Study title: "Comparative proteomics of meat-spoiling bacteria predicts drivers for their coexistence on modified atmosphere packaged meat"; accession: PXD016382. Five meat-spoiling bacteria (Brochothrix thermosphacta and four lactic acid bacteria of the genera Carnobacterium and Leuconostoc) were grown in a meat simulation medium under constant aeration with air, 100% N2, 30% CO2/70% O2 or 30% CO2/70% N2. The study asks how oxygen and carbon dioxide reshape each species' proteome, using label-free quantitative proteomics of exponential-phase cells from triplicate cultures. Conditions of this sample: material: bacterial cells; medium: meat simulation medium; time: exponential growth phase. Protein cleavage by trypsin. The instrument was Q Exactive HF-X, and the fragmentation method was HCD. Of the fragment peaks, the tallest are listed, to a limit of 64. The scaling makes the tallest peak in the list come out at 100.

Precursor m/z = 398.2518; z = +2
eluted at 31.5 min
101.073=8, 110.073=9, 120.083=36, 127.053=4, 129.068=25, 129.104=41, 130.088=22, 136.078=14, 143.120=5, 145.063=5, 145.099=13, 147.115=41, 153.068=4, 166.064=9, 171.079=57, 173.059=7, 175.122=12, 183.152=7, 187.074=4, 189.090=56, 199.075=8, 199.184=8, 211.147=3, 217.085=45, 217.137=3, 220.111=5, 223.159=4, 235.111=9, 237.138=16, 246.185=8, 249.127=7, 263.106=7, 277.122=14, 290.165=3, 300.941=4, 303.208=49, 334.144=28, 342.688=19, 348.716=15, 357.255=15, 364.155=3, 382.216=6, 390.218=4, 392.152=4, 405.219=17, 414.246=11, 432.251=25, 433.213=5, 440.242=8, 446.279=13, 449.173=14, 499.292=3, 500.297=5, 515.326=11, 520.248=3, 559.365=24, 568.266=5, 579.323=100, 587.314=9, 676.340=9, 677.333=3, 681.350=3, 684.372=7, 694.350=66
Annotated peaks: 110.073: imm H; 175.122: y1; 237.138: b2; 348.716: y6(2+); 446.279: y4; 559.365: y5
Best candidate: VHIASLR (high)
Modifications: none; Calculated mass: 794.4763 Da; Precursor error: +16.0 ppm; Explained intensity: 9%; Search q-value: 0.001; Protein: DNA-binding response regulator (CNY62_12225, A0A1D2L6E0); Location: 192-198; Organism: Brochothrix thermosphacta; Measured neutral mass: 794.489 Da
Probable second peptide in the scan: TDFEGVK [z=2] - 147.115: y1; 217.085: b2; 246.185: y2; 303.208: y3; 364.155: b3; 432.251: y4; 579.323: y5; 694.350: y6